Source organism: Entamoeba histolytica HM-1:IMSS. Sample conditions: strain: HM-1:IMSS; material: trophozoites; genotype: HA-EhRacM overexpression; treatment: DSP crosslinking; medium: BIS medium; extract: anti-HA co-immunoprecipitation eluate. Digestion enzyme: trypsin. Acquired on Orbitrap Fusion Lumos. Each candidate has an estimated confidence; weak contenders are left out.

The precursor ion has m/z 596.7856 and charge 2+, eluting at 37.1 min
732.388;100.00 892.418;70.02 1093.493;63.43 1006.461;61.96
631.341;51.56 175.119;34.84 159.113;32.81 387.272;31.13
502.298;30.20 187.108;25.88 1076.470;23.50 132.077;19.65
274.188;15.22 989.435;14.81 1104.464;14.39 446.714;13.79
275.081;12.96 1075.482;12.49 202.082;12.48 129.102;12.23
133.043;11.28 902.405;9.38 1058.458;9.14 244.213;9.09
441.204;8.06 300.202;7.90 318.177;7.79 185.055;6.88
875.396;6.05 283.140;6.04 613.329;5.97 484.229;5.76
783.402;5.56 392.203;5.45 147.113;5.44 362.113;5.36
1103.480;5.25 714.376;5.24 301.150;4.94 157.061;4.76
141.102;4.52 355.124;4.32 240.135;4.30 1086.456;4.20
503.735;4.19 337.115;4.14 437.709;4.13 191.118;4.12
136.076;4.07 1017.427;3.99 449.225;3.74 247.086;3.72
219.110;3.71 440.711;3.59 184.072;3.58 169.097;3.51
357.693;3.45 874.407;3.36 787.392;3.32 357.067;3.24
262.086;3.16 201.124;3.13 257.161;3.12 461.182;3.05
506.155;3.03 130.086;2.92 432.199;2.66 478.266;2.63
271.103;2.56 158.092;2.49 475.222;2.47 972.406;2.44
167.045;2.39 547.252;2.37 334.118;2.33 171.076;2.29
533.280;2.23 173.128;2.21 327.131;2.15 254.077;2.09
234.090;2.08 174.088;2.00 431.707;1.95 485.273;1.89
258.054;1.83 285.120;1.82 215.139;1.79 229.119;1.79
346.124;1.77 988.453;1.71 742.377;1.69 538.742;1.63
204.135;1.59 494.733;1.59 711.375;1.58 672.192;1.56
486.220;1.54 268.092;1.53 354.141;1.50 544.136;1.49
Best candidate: VSNC(cam)TEDLVR, probability 99%
PTMs: carbamidomethylation on C4
Elemental formula: C47H81N15O19S
Monoisotopic mass: 1191.5554 Da
Intensity explained: 75%
Cleavages seen: 9 of 9
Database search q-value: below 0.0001
Precursor neutral mass: 1191.557 Da
Order not fixed by the main ion series: none
Fragment ions: y1+ at 175.119 | y2+ at 274.188 | y3+ at 387.272 | y4+ at 502.298 | y5+ at 631.341 | y6+ at 732.388 | y7+ at 892.418 | y7++ at 446.714 | y8+ at 1006.461 | y8++ at 503.735 | y9+ at 1093.493 | y9++ at 547.252 | b2+ at 187.108 | b3+ at 301.150 | b4+ at 461.182 | y1-NH3+ at 158.092 | y2-NH3+ at 257.161 | y4-NH3+ at 485.273 | y5-H2O+ at 613.329 | y6-H2O+ at 714.376 | y6-H2O++ at 357.693 | y7-H2O+ at 874.407 | y7-NH3+ at 875.396 | y7-H2O++ at 437.709 | y8-H2O+ at 988.453 | y8-NH3+ at 989.435 | y8-H2O++ at 494.733 | y9-H2O+ at 1075.482 | y9-NH3+ at 1076.470 | y9-NH3++ at 538.742 | b2-H2O+ at 169.097 | b3-H2O+ at 283.140 | a2+ at 159.113 | SN-CO internal at 174.088 | SN-H2O internal at 184.072 | DL-CO internal at 201.124 | SN internal at 202.082 | DL internal at 229.119 | C(cam)T-CO internal at 234.090 | NC(cam)-CO internal at 247.086 | C(cam)T internal at 262.086 | NC(cam) internal at 275.081 | TED internal at 346.124 | SNC(cam) internal at 362.113 | C(cam)TED internal at 506.155 | C(cam) immonium at 133.043